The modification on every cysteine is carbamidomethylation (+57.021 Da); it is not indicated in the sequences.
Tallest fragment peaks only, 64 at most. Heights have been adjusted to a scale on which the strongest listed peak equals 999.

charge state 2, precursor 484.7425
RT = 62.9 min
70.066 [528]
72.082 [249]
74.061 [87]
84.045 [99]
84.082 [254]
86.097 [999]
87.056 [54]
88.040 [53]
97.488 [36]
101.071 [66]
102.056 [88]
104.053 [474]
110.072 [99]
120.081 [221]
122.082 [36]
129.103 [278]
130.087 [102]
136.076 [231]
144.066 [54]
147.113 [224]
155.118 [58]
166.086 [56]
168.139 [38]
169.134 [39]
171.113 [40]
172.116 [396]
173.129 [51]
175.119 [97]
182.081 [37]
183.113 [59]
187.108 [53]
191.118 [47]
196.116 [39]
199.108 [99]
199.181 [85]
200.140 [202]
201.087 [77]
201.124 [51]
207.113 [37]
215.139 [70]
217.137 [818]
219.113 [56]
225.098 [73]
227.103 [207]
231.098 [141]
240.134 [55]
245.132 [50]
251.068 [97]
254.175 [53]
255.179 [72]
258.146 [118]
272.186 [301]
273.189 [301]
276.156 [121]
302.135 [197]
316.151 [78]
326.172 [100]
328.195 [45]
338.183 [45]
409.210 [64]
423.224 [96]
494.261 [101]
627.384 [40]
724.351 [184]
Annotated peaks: 147.113: y1, 276.156: y2, 423.224: y3, 494.261: y4, 724.351: y6, 245.132: b2, 129.103: y1-H2O, 130.087: y1-NH3, 258.146: y2-H2O, 217.137: a2, 302.135: int. TEA, 74.061: imm(T), 84.045: imm(E-H2O), 84.082: imm(K-NH3), 86.097: imm(L/I), 102.056: imm(E), 104.053: imm(M), 120.081: imm(F)
Top candidate: MITEAFEK
Estimated confidence: 98%
Mods: none
Molecular formula: C43H69N9O14S

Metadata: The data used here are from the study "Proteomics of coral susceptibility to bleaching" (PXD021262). Sample conditions: organism: Montipora capitata; material: coral tissue and skeletal matrix. The enzyme used for digestion was trypsin. The peptide ions were fragmented by HCD; the mass spectrometer was Q Exactive.